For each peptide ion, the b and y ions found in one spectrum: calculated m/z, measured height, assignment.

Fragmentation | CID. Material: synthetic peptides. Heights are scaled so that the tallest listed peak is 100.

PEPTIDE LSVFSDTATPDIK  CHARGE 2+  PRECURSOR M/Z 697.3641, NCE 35
260.197; 16 y2
300.192; 4 b3
375.224; 2 y3
447.260; 7 b4
472.277; 100 y4
474.238; 2 y9 2+
534.292; 3 b5
547.772; 4 y10 2+
573.324; 50 y5
597.306; 15 y11 2+
640.822; 3 y12 2+
644.361; 21 y6
649.319; 9 b6
745.409; 19 y7
750.367; 8 b7
821.404; 17 b8
860.436; 27 y8
922.452; 34 b9
947.468; 61 y9
1094.536; 50 y10
1134.531; 10 b11
1193.605; 9 y11
1247.615; 9 b12
1280.637; 2 y12

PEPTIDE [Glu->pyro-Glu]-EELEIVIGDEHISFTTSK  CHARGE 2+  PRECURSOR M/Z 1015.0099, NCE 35
335.193; 1 y3
354.166; 12 b3
436.240; 4 y4
483.209; 38 b4
525.267; 1 y9 2+
583.309; 3 y5
596.293; 39 b5
611.291; 3 y11 2+
667.833; 7 y12 2+
670.341; 20 y6
695.361; 27 b6
717.367; 8 y13 2+
723.859; 2 b13 2+
773.909; 7 y14 2+
783.425; 8 y7
808.445; 4 b7
838.430; 4 y15 2+
865.467; 2 b8
894.973; 5 y16 2+
920.484; 11 y8
941.957; 1 b17 2+
959.494; 1 y17 2+
1049.526; 16 y9
1164.553; 13 y10
1221.575; 100 y11
1246.595; 8 b11
1334.659; 59 y12
1359.679; 14 b12
1433.727; 28 y13
1446.711; 4 b13
1546.811; 3 y14
1593.780; 2 b14
1694.827; 2 b15

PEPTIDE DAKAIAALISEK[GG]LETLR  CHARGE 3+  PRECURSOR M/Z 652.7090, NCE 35
259.650; 2 y4 2+
288.203; 15 y2
315.166; 5 b3
377.727; 5 b8 2+
386.203; 16 b4
389.251; 47 y3
434.269; 7 b9 2+
437.261; 33 y6 2+
477.785; 7 b10 2+
499.287; 25 b5
501.783; 9 y7 2+
518.293; 80 y4
542.306; 4 b11 2+
545.299; 91 y8 2+
570.325; 22 b6
601.841; 36 y9 2+
631.377; 100 y5
641.362; 51 b7
658.383; 4 y10 2+
663.375; 7 b12 2+
693.901; 7 y11 2+
719.917; 7 b13 2+
729.420; 22 y12 2+
754.446; 80 b8
784.438; 22 b14 2+
785.962; 18 y13 2+
821.480; 35 y14 2+
834.962; 11 b15 2+
867.530; 56 b9
873.515; 47 y6
885.528; 11 y15 2+
891.504; 9 b16 2+
954.562; 9 b10
1002.558; 16 y7
1083.604; 7 b11
1089.590; 45 y8
1202.674; 5 y9

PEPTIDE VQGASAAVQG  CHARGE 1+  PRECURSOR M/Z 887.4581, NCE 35
356.193; 2 b4
445.241; 2 y5
514.262; 11 b6
532.273; 4 y6
585.299; 31 b7
660.331; 13 y8
684.367; 94 b8
812.426; 100 b9

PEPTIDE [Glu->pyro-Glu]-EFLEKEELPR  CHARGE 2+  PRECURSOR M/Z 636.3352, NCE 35
259.108; 3 b2
272.172; 39 y2
372.192; 24 b3
385.256; 60 y3
386.222; 33 y6 2+
450.743; 12 y7 2+
500.753; 9 b8 2+
501.234; 9 b4
507.285; 24 y8 2+
514.298; 80 y4
580.819; 2 y9 2+
629.329; 3 b5
643.341; 100 y5
758.372; 25 b6
771.436; 97 y6
887.415; 22 b7
900.479; 30 y7
1000.499; 15 b8
1013.563; 2 y8
1097.551; 4 b9

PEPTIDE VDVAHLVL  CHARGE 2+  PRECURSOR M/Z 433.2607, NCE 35
132.102; 19 y1
215.103; 19 b2
231.170; 3 y2
314.171; 4 b3
318.179; 3 b6 2+
326.213; 3 y6 2+
344.254; 4 y3
367.713; 55 b7 2+
383.727; 2 y7 2+
385.208; 1 b4
481.313; 3 y4
522.267; 2 b5
552.350; 13 y5
635.351; 17 b6
651.419; 33 y6
734.420; 100 b7
766.446; 8 y7

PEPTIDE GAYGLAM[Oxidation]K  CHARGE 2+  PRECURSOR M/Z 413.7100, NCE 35
129.066; 12 b2
147.113; 7 y1
268.149; 6 y5 2+
292.129; 12 b3
294.148; 4 y2
349.151; 6 b4
349.681; 100 y6 2+
365.185; 29 y3
385.199; 9 y7 2+
462.235; 11 b5
478.269; 8 y4
533.272; 4 b6
535.291; 43 y5
680.307; 12 b7
698.354; 35 y6

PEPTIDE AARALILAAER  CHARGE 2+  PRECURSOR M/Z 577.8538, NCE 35
175.119; 23 y1
242.156; 5 b5 2+
280.164; 1 y5 2+
298.698; 4 b6 2+
299.183; 17 b3
304.162; 5 y2
336.706; 2 y6 2+
355.240; 7 b7 2+
370.220; 7 b4
375.199; 12 y3
390.758; 5 b8 2+
393.248; 4 y7 2+
426.277; 5 b9 2+
428.766; 9 y8 2+
446.236; 26 y4
483.304; 24 b5
490.798; 12 b10 2+
506.817; 35 y9 2+
542.335; 21 y10 2+
559.320; 100 y5
596.388; 17 b6
672.404; 47 y6
709.472; 29 b7
780.509; 31 b8
785.488; 31 y7
851.546; 34 b9
856.525; 68 y8
980.589; 88 b10
1012.626; 4 y9

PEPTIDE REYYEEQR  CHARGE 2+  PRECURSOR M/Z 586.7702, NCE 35
175.119; 5 y1
286.151; 13 b2
303.178; 76 y2
362.667; 2 y5 2+
432.220; 22 y3
435.685; 2 b6 2+
444.198; 4 y6 2+
449.214; 4 b3
499.714; 3 b7 2+
508.720; 7 y7 2+
561.263; 10 y4
612.278; 11 b4
724.326; 9 y5
741.320; 42 b5
870.363; 100 b6
887.389; 16 y6
998.421; 20 b7
1016.432; 13 y7